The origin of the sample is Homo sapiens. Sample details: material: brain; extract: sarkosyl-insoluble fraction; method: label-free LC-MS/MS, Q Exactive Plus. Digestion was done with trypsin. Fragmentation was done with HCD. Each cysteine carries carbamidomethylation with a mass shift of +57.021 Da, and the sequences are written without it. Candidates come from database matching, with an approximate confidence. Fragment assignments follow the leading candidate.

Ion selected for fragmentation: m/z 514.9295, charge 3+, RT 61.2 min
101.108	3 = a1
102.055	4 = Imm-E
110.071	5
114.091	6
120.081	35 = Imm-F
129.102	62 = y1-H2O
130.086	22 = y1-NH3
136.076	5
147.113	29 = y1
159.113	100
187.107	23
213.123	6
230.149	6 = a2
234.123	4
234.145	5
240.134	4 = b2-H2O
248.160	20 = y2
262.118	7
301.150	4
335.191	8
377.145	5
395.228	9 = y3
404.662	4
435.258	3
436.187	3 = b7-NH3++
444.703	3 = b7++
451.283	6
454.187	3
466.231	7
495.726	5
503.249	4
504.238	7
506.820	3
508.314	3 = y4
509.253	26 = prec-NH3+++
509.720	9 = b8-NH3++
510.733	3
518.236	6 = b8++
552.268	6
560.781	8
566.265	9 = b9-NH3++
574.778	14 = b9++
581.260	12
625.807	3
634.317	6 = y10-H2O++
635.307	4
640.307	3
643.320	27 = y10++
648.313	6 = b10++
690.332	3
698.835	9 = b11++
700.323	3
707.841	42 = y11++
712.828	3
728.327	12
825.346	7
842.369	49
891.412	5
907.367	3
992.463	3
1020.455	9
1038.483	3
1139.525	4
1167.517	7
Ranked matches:
- KEGERQCFLFTK	near certain, 99%
Formula: C68H107N19O20S
Precursor mass error: +0.4 ppm
Matched intensity: 49%
Backbone bonds with an ion: 7 of 11
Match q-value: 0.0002
From protein: Ras-specific guanine nucleotide-releasing factor 2 (RASGRF2, O14827)
Protein positions: 489-500
Taxon: Homo sapiens
Order not shown by the fragments: G3-C7
Probable second peptide in the scan: SVNFDMTSK (2+), giving b2 187.107, y2 234.145, b3 301.150, y3 335.191, y4 466.231, y5 581.260, y6 728.327, y7 842.369